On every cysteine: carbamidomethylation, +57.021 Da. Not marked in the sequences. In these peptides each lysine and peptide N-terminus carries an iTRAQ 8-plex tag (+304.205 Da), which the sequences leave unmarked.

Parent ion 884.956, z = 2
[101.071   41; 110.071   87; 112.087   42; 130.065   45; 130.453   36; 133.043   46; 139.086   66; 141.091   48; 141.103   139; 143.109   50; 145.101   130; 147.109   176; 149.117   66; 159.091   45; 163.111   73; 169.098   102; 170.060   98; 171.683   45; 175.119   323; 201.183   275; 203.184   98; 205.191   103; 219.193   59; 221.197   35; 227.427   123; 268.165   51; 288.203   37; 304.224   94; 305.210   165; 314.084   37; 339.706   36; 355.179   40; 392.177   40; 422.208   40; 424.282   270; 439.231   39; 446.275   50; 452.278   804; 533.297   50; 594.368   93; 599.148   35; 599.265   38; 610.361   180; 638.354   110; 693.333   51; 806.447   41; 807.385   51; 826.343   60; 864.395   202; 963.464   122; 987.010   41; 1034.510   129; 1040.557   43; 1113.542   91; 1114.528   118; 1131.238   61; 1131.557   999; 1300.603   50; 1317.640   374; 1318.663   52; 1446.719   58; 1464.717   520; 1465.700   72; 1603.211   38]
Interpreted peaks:
175.119 → y1 +R
288.203 → y2 +I
446.275 → y4 +SA
533.297 → y5 +S
693.333 → y6 +C
807.385 → y7 +N
864.395 → y8 +G
963.464 → y9 +V
1034.510 → y10 +A
1131.557 → y11 +P
1317.640 → y12 +W
452.278 → b1 +F
638.354 → b2 +W
806.447 → b4 +PA
1113.542 → y11-H2O
1114.528 → y11-NH3
1300.603 → y12-NH3
1464.717 → b11-NH3
424.282 → a1
610.361 → a2
141.103 → int(PA-CO)
169.098 → int(PA)
268.165 → int(PAV)
439.231 → int(PAVGN)
112.087 → imm R-NH3
133.043 → imm C(cam)
159.091 → imm W
305.210 → cleaved tag
Proposed sequence: FWPAVGNCSSAIR, 0.99
Formula: C72[13C]7H121N22[15N]O21S
Intensity explained: 67%
Bond coverage: 11 of 12

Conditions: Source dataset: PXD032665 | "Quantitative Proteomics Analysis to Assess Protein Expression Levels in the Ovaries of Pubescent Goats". Origin (species): Capra hircus. Protein cleavage by trypsin. Instrument: Q Exactive HF.